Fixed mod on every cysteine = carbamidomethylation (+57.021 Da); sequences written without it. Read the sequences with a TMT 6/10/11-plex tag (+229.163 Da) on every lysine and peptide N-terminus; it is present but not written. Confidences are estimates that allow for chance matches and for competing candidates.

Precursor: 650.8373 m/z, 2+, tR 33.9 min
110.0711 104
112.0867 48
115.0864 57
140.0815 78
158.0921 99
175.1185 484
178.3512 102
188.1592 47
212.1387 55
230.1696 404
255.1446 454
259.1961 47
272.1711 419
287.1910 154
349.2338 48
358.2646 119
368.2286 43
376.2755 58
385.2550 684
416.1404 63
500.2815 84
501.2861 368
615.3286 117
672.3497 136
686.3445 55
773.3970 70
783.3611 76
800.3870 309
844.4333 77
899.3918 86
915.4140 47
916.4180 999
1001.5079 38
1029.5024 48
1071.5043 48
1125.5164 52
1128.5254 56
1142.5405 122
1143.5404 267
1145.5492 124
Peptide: GVDNGEDIPR - secure, 99%
Modified residues: only the fixed ones; Error: -1.6 ppm; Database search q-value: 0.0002; Observed mass: 1299.660 Da; Residues whose order the peaks leave open: none
Peak identities: 916.4180: b7; 385.2550: y3; 175.1185: y1; 255.1446: y2-NH3; 272.1711: y2; 230.1696: whole tag; 501.2861: b3; 800.3870: y7; 287.1910: b1; 672.3497: b5; 358.2646: a2; 615.3286: b4; 158.0921: y1-NH3; 899.3918: b7-NH3; 500.2815: y4; 783.3611: y7-NH3; 416.1404: int DNGE; 686.3445: y6; 112.0867: R-NH3 immonium; 1029.5024: b8; 259.1961: a1; 915.4140: y8; 368.2286: y3-NH3; 1001.5079: a8

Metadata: The study covers Homo sapiens and Mus musculus. Sample details: material: patient-derived xenograft tumor; clinical group: ER-positive breast cancer; fraction: 04. Protease: trypsin. Precursors were fragmented using HCD; instrument: LTQ Orbitrap.